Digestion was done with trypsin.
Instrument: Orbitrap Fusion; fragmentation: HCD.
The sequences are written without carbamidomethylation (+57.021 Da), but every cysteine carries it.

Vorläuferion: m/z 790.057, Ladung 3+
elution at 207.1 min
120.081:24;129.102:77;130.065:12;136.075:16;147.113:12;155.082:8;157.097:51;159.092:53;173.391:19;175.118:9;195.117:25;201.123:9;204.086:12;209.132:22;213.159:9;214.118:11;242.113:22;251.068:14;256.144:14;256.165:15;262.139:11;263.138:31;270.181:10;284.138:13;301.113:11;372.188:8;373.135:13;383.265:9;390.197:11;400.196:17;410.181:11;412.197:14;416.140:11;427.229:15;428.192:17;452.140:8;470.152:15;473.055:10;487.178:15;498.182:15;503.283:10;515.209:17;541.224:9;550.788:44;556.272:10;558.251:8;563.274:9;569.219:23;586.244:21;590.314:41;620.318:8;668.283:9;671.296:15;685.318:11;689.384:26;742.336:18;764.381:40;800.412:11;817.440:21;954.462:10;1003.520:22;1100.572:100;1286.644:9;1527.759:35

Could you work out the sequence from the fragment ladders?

The neutral mass calculated from the precursor m/z 790.057 and charge 3+ is 2367.149 Da.

y-ion ladder, read starting at the C-terminus, from H2O plus a proton (19.018):
y1 147.113: +128.095 = K
y2 262.139: +115.026 = D
y3 390.197: +128.058 = Q
y4 503.283: +113.086 = L/I
y5 590.314: +87.031 = S
y6 689.384: +99.070 = V
y7 817.440: +128.056 = Q
y8 1003.520: +186.080 = W
y9 1100.572: +97.052 = P
y10 1286.644: +186.072 = W
y? 1527.759: +241.115 = unidentified residues
From the final y ion to the whole peptide (MH+): 840.40 = unidentified residues

The b ions, taken from the N-terminus, build up from a proton (1.007):
b? 157.097: +156.090 = a gap that could be R, or G + V
b? 256.165: +99.068 = V
b? 427.229: +171.064 = a gap that could be G + N
b? 556.272: +129.043 = E
b? 671.296: +115.024 = D
b? 742.336: +71.040 = A

Joining the ladders at b 742.336 and y 1527.759: 99.07 = V

The steps fix [gap 156.090]V[gap 171.064]EDAV[gap 241.115]WPWQVSLQDK, where a mass stands for residues that they leave open. L stands for leucine or isoleucine, which have the same mass.

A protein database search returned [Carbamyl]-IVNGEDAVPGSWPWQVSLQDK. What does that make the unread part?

156.090: [Carbamyl]-I, 156.090 by calculation
171.064: NG, 171.064 by calculation
241.115: PGS, 241.106 by calculation
Calculated mass 2367.150 Da; observed 2367.149 Da.

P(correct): 90%
Annotated peaks:
- 147.113: y1
- 262.139: y2
- 390.197: y3
- 503.283: y4
- 590.314: y5
- 689.384: y6
- 817.440: y7
- 1003.520: y8
- 1100.572: y9
- 550.788: y9^2
- 1286.644: y10
- 1527.759: y13
- 764.381: y13^2
- 157.097: b1
- 256.165: b2
- 427.229: b4
- 556.272: b5
- 671.296: b6
- 742.336: b7
- 372.188: y3-H2O
- 800.412: y7-NH3
- 129.102: a1
- 155.082: internal-PG
- 201.123: internal-SL
- 214.118: internal-VN
- 242.113: internal-PGS
- 256.144: internal-WP-CO
- 284.138: internal-WP
- 301.113: internal-NGE
- 373.135: internal-GEDA
- 412.197: internal-PWQ
- 416.140: internal-NGED
- 428.192: internal-PGSW
- 159.092: Imm-W